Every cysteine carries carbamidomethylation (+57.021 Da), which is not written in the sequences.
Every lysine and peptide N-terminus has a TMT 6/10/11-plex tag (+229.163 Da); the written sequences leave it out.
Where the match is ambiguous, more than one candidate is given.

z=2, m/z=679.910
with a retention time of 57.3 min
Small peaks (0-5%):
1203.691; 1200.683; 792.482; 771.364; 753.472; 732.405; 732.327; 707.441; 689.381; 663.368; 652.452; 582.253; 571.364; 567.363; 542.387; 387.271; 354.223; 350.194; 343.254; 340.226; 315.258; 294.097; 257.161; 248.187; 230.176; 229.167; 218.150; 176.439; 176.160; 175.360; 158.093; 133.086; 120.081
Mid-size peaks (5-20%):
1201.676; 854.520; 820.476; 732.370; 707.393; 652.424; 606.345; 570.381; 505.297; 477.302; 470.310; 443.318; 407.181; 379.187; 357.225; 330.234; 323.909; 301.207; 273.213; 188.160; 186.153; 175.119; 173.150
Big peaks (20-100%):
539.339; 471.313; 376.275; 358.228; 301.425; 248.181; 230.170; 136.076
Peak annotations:
  120.081 imm. F
  136.076 imm. Y
  230.170 intact tag
  273.213 a1
  301.207 b1
  330.234 a2
  358.228 b2
  376.275 y1
  477.302 a3
  505.297 b3
  539.339 y2
  606.345 b4
  652.424 y3
  689.381 b5-H2O
  707.393 b5
  753.472 y4
  792.482 a6
  820.476 b6
  854.520 y5
Best hit: AGFTTIYK
Assignment confidence: near certain
Modifications: only the fixed ones
Bond coverage: 7 of 7
From protein: Leucine-rich glioma-inactivated protein 1 (Lgi1, Q9JIA1)
Organism: Mus musculus
Order taken from the database: none

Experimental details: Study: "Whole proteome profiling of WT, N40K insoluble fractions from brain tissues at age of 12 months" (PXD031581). The sample was prepared from Mus musculus. Sample details: run type: fraction series; material: hippocampus; time: 12 months of age; extract: RIPA-insoluble fraction (8 M urea, 2% SDS); tmt mix: wild type and N40K transgenic; fraction: 29. Protein cleavage by trypsin. Spectra were acquired by HCD fragmentation; the instrument was Q Exactive HF.